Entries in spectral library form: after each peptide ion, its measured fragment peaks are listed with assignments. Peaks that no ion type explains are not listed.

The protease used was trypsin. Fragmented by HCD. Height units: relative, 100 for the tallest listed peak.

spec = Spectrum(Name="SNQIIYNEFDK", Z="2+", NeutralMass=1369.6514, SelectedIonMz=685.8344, peak_list=[(147.113, 54, "y1"), (185.058, 11, "b2-17"), (202.083, 41, "b2"), (262.141, 37, "y2"), (313.116, 19, "b3-17"), (330.142, 52, "b3"), (407.155, 19, "internal YNE"), (409.208, 20, "y3"), (426.199, 11, "b4-17"), (443.226, 21, "b4"), (520.234, 12, "y4-18"), (576.294, 11, "y9-18^2+"), (635.271, 13, "y5-17"), (652.295, 23, "y5"), (815.360, 70, "y6"), (928.438, 100, "y7"), (1041.518, 46, "y8"), (1152.560, 13, "y9-17")])
Confidence: very high

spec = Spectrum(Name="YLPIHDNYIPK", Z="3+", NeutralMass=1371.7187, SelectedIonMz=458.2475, peak_list=[(147.113, 35, "y1"), (226.156, 17, "y2-18"), (244.166, 100, "y2"), (249.160, 88, "a2"), (277.156, 9, "b2"), (348.203, 4, "internal PIH"), (393.141, 5, "internal DNY"), (443.726, 23, "y7^2+"), (463.231, 6, "internal PIHD"), (500.269, 5, "y8^2+"), (530.200, 14, "internal HDNY"), (548.795, 12, "y9^2+"), (634.360, 4, "y5"), (740.338, 34, "internal PIHDNY"), (749.381, 8, "y6"), (825.430, 6, "a7"), (853.421, 19, "b7"), (886.445, 15, "y7")])
Confidence: very high

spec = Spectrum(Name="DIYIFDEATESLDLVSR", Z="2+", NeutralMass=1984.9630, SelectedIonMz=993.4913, peak_list=[(201.122, 47, "a2"), (392.182, 79, "b3"), (474.301, 62, "y4"), (789.448, 71, "y7"), (1019.547, 55, "y9"), (1090.573, 91, "y10"), (1219.634, 49, "y11"), (1334.654, 65, "y12"), (1481.739, 100, "y13")])
Confidence: very high